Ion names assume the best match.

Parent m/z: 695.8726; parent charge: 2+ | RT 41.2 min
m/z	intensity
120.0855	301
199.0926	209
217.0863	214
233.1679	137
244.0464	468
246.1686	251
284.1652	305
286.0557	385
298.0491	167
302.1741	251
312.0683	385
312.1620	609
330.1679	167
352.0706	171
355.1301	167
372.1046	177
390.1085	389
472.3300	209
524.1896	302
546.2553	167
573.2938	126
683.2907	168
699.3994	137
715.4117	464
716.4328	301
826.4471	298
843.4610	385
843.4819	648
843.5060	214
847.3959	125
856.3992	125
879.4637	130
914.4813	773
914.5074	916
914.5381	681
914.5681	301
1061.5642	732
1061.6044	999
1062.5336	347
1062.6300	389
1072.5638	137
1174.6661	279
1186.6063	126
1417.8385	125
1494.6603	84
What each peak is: 472.33 is y4, 715.41 is y6 +NE, 843.46 is y7 +Q, 914.51 is y8 +A, 1061.56 is y9 +F, 1174.67 is y10 +I, 217.09 is b2 +DT, 330.17 is b3 +I, 826.45 is y7-NH3, 312.16 is b3-H2O, 302.17 is a3
Best hit: DTIFAQNELLAR (very strong)
Matched intensity: 31%
Backbone bonds with an ion: 6 of 11
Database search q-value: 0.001
Source protein: Hexosyltransferase (GAUT8, A0A3L6ESR8)
Residues: 145-156
Organism: Zea mays
Order not fixed by the main ion series: D1-T2, N7-E8, L9-R12

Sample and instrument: The study's record names Arabidopsis thaliana and Zea mays. Cleavage enzyme: trypsin. Source instrument: TripleTOF 5600.